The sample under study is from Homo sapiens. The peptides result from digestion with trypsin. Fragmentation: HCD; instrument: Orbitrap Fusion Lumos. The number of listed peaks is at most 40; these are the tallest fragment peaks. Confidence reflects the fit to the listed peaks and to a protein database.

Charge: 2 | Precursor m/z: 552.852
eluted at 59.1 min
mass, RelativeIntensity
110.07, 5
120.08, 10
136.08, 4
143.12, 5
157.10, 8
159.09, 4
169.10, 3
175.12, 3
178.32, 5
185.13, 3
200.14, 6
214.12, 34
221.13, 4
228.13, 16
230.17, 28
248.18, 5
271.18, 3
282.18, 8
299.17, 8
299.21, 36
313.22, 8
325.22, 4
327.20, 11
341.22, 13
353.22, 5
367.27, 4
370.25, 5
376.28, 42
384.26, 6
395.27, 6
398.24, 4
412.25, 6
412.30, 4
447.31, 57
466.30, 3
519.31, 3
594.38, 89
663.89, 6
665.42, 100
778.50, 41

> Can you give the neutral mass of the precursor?
Applying (m/z − 1.00728) × 2 yields 1103.689 Da.

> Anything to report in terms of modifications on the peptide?
Reportable modification: yes; a TMT 6/10/11-plex tag on K9.

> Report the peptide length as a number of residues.
The peptide has 9 residues.

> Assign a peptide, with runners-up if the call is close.
VGGLLAFAK[+229.1629], probability 99%

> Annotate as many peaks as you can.
y4 665.42, y3 594.38, y2 447.31, y1 376.28, y5 778.50, a4 299.21, b3 214.12, intact tag 230.17, internal GGL 228.13, internal GGLL 341.22, b4 327.20, immonium F 120.08, b2 157.10, internal LA 185.13

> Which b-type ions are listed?
b2, b3 and b4.